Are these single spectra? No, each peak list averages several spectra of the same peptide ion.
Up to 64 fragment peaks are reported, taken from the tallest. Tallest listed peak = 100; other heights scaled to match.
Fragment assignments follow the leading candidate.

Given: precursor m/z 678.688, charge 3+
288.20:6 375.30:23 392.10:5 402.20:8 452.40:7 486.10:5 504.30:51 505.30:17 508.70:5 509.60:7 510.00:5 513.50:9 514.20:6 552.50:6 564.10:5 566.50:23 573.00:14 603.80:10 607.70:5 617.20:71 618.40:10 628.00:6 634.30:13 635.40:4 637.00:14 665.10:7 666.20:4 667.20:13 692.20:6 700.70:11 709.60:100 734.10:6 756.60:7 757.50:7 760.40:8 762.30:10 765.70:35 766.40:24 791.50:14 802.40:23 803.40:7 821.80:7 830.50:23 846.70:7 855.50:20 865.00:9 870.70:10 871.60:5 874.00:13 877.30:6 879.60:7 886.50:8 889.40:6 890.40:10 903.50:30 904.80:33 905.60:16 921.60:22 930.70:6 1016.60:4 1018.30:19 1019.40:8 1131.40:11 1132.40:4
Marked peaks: 288.20 y2 +IR; 375.30 y3 +S; 504.30 y4 +E; 802.40 y7 +NAL; 903.50 y8 +T; 452.40 y8^2; 1016.60 y9 +I; 508.70 y9^2; 573.00 y10^2 +Q; 637.00 y11^2 +Q; 879.60 y15^2; 392.10 b3 +LYD; 634.30 b5 +IE; 762.30 b6 +Q; 890.40 b7 +Q; 566.50 b9^2 +QI; 709.60 b12^2 +TNA; 830.50 b14^2 +LE; 874.00 b15^2 +S; 930.70 b16^2 +I; 886.50 y8-NH3; 865.00 b15-H2O^2; 921.60 b16-H2O^2; 617.20 b10^2 or y5; 765.70 y13^2 or b13^2; 635.40 b5 iso1; 803.40 y7 iso1
Best candidate: LYDIEQQQITNALESIR (confidence 0.99)
PTMs: none
Chemical formula: C88H144N24O31
Calculated mass: 2033.0429 Da
Backbone bonds with an ion: 13 of 16
Source protein: Lambda-crystallin homolog (Cryl1, Q811X6)
Taxon: Rattus norvegicus
Residues the ladder does not order: L1-Y2, I4-E5, N11-A12

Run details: The material is from Rattus norvegicus. Spectra were acquired by CID fragmentation. Fragment tolerance: 0.5 m/z.